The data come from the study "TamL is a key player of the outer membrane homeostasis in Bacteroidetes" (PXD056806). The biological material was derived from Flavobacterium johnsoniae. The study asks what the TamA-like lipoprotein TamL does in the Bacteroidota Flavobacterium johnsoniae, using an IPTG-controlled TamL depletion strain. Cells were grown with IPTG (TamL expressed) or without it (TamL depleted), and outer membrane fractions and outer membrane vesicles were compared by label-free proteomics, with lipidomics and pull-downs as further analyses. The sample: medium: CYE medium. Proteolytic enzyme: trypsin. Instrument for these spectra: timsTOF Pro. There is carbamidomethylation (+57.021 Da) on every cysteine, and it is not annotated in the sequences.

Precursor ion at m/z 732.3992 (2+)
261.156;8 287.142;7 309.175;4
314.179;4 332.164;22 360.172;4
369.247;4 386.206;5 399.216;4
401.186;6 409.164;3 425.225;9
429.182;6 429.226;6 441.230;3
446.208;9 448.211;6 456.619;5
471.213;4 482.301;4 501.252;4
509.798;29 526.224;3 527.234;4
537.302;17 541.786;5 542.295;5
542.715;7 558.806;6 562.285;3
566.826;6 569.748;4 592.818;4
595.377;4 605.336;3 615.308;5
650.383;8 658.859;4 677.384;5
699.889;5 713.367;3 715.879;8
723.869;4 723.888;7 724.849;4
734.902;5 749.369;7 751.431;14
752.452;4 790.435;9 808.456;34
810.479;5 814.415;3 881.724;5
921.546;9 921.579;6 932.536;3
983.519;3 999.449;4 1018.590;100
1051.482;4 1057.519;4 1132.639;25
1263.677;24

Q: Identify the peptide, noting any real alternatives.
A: SIMNPLGTILYGGK
Confidence: 0.99

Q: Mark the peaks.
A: y10 1018.590, y8 808.456, y10^2 509.798, y11 1132.639, y12 1263.677, b3 332.164, y5 537.302, y7 751.431, y9 921.546, b4 446.208, y8-18 790.435, y3 261.156, y6 650.383, precursor-17^2 723.888, b4-17 429.182, y11^2 566.826, internal PLGTI 482.301, b8 814.415, b7 713.367

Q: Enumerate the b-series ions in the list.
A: b3, b4, b7 and b8.

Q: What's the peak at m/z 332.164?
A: At m/z 332.164 the ion is b3, which denotes the first 3 residues (SIM), charge 1+.

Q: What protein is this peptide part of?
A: DUF4270 domain-containing protein (SAMN05444388_10815, A0A1M5R535), residues 506 to 519.

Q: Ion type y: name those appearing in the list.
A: y3, y5, y6, y7, y8, y9, y10, y11 and y12.